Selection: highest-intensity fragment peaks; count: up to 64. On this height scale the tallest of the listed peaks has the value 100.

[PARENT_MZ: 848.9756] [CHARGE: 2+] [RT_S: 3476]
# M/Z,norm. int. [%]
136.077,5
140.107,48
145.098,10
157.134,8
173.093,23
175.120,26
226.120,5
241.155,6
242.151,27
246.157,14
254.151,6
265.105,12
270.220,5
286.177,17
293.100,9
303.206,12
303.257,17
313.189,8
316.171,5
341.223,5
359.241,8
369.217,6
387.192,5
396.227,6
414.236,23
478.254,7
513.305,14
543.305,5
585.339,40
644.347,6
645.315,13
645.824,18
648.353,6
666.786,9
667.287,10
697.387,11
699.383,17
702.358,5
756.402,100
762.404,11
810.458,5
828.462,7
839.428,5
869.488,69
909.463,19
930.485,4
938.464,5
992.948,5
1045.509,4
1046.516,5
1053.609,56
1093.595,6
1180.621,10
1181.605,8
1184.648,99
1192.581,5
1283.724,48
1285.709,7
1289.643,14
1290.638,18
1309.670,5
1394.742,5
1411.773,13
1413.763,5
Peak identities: 175.120 y(1) | 246.157 y(2) | 359.241 y(3) | 585.339 y(5) | 699.383 y(6) | 756.402 y(7) | 869.488 y(8) | 1053.609 y(9) | 1184.648 y(10) | 1283.724 y(11) | 1411.773 y(12) | 173.093 b(2) | 286.177 b(3) | 414.236 b(4) | 513.305 b(5) | 644.347 b(6) | 828.462 b(7) | 1394.742 y(12)-NH3 | 697.387 y(12)-H2O++ | 396.227 b(4)-H2O | 810.458 b(7)-H2O | 145.098 a(2) | 242.151 internal LQ | 313.189 internal ALQ | 316.171 internal MK[+56.0262]
Candidate peptides:
- TALQVMK[+56.0262]LGNPEIAR (high, 90%)
Formula: C74H129N21O22S | Theoretical neutral mass: 1695.9342 Da | Precursor error: +1.5 ppm | Cleavages seen: 12 of 14 | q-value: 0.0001 | From protein: Cyclin-dependent kinase 4 inhibitor C (CDKN2C, P42773) | Location: 40-54 | Observed mass: 1695.937 Da | Order not fixed by the main ion series: T1-A2, P11-E12

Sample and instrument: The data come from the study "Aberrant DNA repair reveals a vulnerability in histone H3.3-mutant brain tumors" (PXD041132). Species of origin: Homo sapiens. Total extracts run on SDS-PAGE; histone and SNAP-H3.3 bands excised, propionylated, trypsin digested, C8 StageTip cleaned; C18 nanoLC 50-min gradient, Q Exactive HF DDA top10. Sample conditions: strain: U2OS; material: cells (histone gel bands from total extract). Proteins were subjected to digestion with trypsin. Fragmentation was carried out by HCD, with Q Exactive HF as the instrument.